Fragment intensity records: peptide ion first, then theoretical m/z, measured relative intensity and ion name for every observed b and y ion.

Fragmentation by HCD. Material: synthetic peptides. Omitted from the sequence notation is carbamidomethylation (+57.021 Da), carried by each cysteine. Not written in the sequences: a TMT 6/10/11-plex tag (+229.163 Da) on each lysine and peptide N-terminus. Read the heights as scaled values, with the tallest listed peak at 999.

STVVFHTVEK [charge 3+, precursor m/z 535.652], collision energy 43
317.202 90 b1
376.276 400 y1
418.250 410 b2
421.750 20 y5 2+
450.761 50 b6 2+
501.285 40 b7 2+
505.318 460 y2
517.318 989 b3
604.387 350 y3
616.387 999 b4
705.434 340 y4
763.455 380 b5
842.493 40 y5
989.562 10 y6

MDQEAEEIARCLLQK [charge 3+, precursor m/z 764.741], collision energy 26
361.211 120 b1
376.276 420 y1
476.238 649 b2
504.334 190 y2
615.881 569 y8 2+
617.418 90 y3
680.403 599 y9 2+
701.845 250 b10 2+
730.502 90 y4
733.339 230 b4
744.924 80 y10 2+
780.443 500 y11 2+
844.964 120 y12 2+
890.533 140 y5
908.993 999 y13 2+
933.419 210 b6
958.974 270 b14 2+
966.507 250 y14 2+
1062.461 280 b7

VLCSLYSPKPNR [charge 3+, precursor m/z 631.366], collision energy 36
175.119 919 y1
329.239 719 b1
386.215 350 y3
420.766 470 y5 2+
442.323 370 b2
464.282 330 y6 2+
545.814 160 y7 2+
602.353 440 b3
645.872 240 y9 2+
689.385 839 b4
725.887 420 y10 2+
753.941 519 b9 2+
782.429 999 y11 2+
802.469 989 b5
840.525 599 y5
859.489 519 b11 2+
927.557 500 y6
965.533 370 b6
1052.565 290 b7
1090.621 450 y7
1203.705 120 y8
1290.737 160 y9
1450.767 150 y10
1563.851 110 y11

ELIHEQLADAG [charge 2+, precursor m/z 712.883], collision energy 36
147.076 20 y2
262.103 10 y3
359.213 80 b1
426.245 599 b5 2+
472.297 230 b2
490.274 999 b6 2+
546.816 150 b7 2+
582.335 60 b8 2+
585.381 490 b3
639.848 140 b9 2+
675.367 10 b10 2+
722.440 150 b4
851.482 110 b5
979.541 20 b6

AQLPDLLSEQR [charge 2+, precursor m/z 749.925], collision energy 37
175.119 350 y1
301.207 470 b1
303.178 629 y2
429.266 999 b2
432.220 30 y3
519.252 80 y4
542.350 659 b3
632.336 60 y5
639.403 20 b4
745.420 729 y6
754.430 649 b5
860.447 40 y7
867.514 260 b6
957.500 480 y8
980.598 130 b7
1067.630 50 b8
1070.584 110 y9
1196.672 70 b9
1198.643 110 y10
1324.731 70 b10

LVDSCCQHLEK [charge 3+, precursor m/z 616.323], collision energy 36
343.254 150 b1
376.276 480 y1
378.234 310 y4 2+
442.323 110 b2
505.318 999 y2
522.279 70 y6 2+
557.350 490 b3
602.294 30 y7 2+
615.284 420 b8 2+
618.402 999 y3
644.382 240 b4
645.810 170 y8 2+
671.826 100 b9 2+
703.324 70 y9 2+
736.347 110 b10 2+
752.858 100 y10 2+
755.461 440 y4
804.412 330 b5
883.520 30 y5
964.443 220 b6
1043.551 50 y6
1092.502 470 b7
1229.560 30 b8

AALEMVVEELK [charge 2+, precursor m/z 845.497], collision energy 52
301.207 999 b1
372.244 969 b2
376.276 180 y1
485.328 420 b3
489.360 70 y2
614.371 709 b4
618.402 20 y3
745.412 190 b5
747.445 10 y4
844.480 50 b6
943.548 10 b7